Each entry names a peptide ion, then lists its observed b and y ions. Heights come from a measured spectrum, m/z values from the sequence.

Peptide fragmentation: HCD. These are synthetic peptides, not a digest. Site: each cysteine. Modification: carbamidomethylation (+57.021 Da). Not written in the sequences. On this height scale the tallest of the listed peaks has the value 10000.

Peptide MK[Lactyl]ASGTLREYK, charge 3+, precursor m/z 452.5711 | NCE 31
pk 147.113 8745 y1
pk 310.176 5195 y2
pk 332.164 5664 b2
pk 354.706 515 y5²⁺
pk 403.201 1653 b3
pk 405.229 1554 y6²⁺
pk 433.740 3513 y7²⁺
pk 439.219 597 y3
pk 477.256 5371 y8²⁺
pk 512.775 10000 y9²⁺
pk 523.769 464 b9²⁺
pk 595.320 970 y4
pk 612.833 2803 y10²⁺
pk 708.404 1271 y5
pk 809.452 823 y6
pk 866.473 2323 y7
pk 917.487 254 b8
pk 953.505 2930 y8
pk 1024.542 190 y9

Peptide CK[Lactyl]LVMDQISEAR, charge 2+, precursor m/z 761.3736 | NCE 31
pk 175.119 5405 y1
pk 246.156 2708 y2
pk 361.154 74 b2
pk 375.199 809 y3
pk 462.231 2847 y4
pk 575.315 1138 y5
pk 703.373 2292 y6
pk 818.400 4275 y7
pk 949.441 8813 y8
pk 1048.509 8672 y9
pk 1060.517 122 b8
pk 1147.549 635 b9
pk 1161.593 10000 y10
pk 1361.709 209 y11

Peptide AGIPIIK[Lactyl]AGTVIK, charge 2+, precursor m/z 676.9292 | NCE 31
pk 129.066 1423 b2
pk 147.113 4827 y1
pk 242.150 2013 b3
pk 260.197 2590 y2
pk 339.203 932 b4
pk 359.265 365 y3
pk 394.747 350 y7²⁺
pk 451.289 1329 y8²⁺
pk 452.287 983 b5
pk 460.313 497 y4
pk 507.832 113 y9²⁺
pk 517.334 1542 y5
pk 556.358 10000 y10²⁺
pk 565.371 53 b6
pk 588.372 4084 y6
pk 765.487 60 b7
pk 788.488 4990 y7
pk 836.524 51 b8
pk 901.572 6255 y8
pk 1014.656 2438 y9
pk 1093.662 68 b11
pk 1111.708 4807 y10
pk 1206.746 143 b12
pk 1224.793 24 y11

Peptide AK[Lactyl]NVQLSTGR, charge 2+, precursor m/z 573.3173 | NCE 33
pk 175.119 2089 y1
pk 232.140 442 y2
pk 272.160 3657 b2
pk 333.188 562 y3
pk 386.203 2249 b3
pk 420.220 2223 y4
pk 485.272 817 b4
pk 533.304 2452 y5
pk 661.363 4526 y6
pk 760.431 2917 y7
pk 874.474 10000 y8

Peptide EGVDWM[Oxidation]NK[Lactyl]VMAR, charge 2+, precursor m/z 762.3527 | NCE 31
pk 175.119 10000 y1
pk 187.071 3328 b2
pk 246.156 3708 y2
pk 286.140 2083 b3
pk 377.197 6069 y3
pk 401.167 1526 b4
pk 469.233 479 y7²⁺
pk 476.265 3132 y4
pk 562.273 1680 y8²⁺
pk 574.258 406 b9²⁺
pk 669.321 198 y10²⁺
pk 676.381 2229 y5
pk 697.831 283 y11²⁺
pk 790.424 4622 y6
pk 848.324 24 b7
pk 937.459 3164 y7
pk 1123.539 1329 y8
pk 1147.509 222 b9
pk 1238.566 1740 y9